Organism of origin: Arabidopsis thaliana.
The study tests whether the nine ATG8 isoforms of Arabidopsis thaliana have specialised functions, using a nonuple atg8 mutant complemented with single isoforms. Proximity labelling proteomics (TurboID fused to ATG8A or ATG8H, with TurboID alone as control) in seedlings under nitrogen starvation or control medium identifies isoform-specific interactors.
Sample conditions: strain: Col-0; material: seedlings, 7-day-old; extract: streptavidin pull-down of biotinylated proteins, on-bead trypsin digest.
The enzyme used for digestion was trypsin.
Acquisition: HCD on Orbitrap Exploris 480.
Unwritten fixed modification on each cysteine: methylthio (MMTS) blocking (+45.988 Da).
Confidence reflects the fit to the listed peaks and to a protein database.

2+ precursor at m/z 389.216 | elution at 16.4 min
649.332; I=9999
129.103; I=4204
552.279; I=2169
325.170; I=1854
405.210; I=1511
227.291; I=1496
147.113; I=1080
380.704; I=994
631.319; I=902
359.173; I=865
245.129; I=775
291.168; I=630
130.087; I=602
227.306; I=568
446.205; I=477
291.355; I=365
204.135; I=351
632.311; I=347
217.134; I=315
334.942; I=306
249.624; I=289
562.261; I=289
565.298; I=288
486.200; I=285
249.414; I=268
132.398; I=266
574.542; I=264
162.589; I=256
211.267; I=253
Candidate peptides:
* KPFNSGK: very strong
Formula: C35H56N10O10; Calculated mass: 776.4181 Da; Bond coverage: 6 of 6; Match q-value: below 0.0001; Residues whose order the peaks leave open: none
Fragment matches:
y1-H2O 129.103
y1-NH3 130.087
y1 147.113
y2 204.135
int. PF-CO 217.134
int. PF 245.129
y3 291.168
y6^2 325.170
int. PFN 359.173
precursor-NH3^2 380.704
y4 405.210
int. PFNS 446.205
y5 552.279
b6 631.319
y6-NH3 632.311
y6 649.332